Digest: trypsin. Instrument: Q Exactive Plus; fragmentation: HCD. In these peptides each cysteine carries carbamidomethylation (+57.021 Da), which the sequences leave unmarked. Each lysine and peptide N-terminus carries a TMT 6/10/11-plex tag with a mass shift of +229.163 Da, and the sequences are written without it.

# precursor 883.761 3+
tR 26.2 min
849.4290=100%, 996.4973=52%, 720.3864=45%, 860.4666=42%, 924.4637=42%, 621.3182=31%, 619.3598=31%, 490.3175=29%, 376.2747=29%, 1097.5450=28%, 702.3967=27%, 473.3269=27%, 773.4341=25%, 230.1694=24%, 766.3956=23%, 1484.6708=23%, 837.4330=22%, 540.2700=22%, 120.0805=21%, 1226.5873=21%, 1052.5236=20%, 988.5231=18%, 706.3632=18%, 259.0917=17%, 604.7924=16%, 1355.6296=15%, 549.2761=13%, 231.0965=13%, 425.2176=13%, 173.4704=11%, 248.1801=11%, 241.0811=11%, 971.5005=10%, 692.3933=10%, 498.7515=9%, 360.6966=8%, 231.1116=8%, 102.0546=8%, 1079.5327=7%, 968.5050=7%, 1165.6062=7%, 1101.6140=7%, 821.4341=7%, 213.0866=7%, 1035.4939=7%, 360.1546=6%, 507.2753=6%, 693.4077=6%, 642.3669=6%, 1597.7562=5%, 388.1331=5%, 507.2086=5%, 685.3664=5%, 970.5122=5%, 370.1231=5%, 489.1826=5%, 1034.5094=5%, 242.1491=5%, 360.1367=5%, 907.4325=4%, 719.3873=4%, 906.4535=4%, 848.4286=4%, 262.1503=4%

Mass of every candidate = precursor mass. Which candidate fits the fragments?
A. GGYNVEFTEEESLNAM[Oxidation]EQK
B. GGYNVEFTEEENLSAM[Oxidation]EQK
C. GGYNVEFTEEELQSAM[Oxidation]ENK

Choose C, GGYNVEFTEEELQSAM[Oxidation]ENK.

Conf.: 0.99
Fragment ions: 849.43 -> b6 | 996.50 -> b7 | 720.39 -> b5 | 860.47 -> y6-CH4SO | 924.46 -> y6 | 621.32 -> b4 | 619.36 -> y3 | 490.32 -> y2 | 376.27 -> y1 | 1097.55 -> b8 | 702.40 -> y4-CH4SO | 773.43 -> y5-CH4SO | 230.17 -> whole tag | 766.40 -> y4 | 1484.67 -> b11 | 837.43 -> y5 | 120.08 -> F immonium | 1226.59 -> b9 | 1052.52 -> y7 | 988.52 -> y7-CH4SO | 259.09 -> int(EE) | 1355.63 -> b10 | 231.10 -> int(TE) | 241.08 -> int(EE-H2O) | 692.39 -> a5 | 102.05 -> E immonium | 1079.53 -> b8-H2O | 968.51 -> a7 | 1165.61 -> y8 | 1101.61 -> y8-CH4SO | 821.43 -> a6 | 213.09 -> int(TE-H2O) | 1035.49 -> y7-NH3 | 507.28 -> b3 | 1597.76 -> b12 | 388.13 -> int(EEE) | 507.21 -> int(EFTE) | 370.12 -> int(EEE-H2O) | 489.18 -> int(TEEE) | 1034.51 -> y7-H2O | 242.15 -> int(LQ) | 360.14 -> int(TEE) | 907.43 -> y6-NH3 | 906.45 -> y6-H2O